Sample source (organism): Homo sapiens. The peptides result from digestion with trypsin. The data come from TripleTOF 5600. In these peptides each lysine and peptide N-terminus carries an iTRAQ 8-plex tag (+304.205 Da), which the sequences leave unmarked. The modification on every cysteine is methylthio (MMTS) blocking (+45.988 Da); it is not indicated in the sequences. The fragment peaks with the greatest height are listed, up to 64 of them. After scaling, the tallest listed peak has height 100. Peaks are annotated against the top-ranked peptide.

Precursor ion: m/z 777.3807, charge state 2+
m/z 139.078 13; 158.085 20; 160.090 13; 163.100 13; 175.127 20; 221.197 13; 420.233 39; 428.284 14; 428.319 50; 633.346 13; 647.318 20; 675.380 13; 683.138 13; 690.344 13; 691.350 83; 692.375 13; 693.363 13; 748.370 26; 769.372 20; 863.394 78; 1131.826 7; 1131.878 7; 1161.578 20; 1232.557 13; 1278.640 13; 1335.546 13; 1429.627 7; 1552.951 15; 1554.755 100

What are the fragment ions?
b1	420.233
b3	633.346
y6	691.350
b4	748.370
b5	863.394
b9	1232.557

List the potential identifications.
DNVDDPTGNFR (prob. 0.99)

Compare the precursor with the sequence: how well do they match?
Theory gives m/z 777.3785; the error is then +2.8 ppm.

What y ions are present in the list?
y6.

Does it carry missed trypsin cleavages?
Zero.